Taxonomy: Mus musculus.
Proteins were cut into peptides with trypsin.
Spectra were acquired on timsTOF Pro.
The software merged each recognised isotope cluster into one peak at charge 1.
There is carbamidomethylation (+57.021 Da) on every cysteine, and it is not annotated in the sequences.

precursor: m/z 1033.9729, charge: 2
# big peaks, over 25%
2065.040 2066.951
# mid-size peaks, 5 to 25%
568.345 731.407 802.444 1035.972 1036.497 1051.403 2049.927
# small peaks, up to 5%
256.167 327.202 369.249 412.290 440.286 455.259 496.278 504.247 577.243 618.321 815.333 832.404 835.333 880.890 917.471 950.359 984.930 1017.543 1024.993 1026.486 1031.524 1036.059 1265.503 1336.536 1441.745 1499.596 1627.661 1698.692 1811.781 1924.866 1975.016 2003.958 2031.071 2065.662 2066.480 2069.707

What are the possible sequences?
AALLAQYADVTDEEDEADK, probability 99%

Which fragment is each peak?
b3 256.167, b4 369.249, a5 412.290, b5 440.286, b6 568.345, y5 577.243, b7 731.407, b8 802.444, y7 835.333, b9 917.471, y8 950.359, y9 1051.403, y11 1265.503, y12 1336.536, y13 1499.596, y14 1627.661, y15 1698.692, y16 1811.781, y17 1924.866

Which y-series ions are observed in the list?
y5, y7, y8, y9, y11, y12, y13, y14, y15, y16 and y17.

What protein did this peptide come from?
Coiled-coil domain-containing protein 43 (Ccdc43, Q9CR29), residues 127 to 145.

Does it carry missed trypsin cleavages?
There are none.

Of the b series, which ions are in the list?
b3, b4, b5, b6, b7, b8 and b9.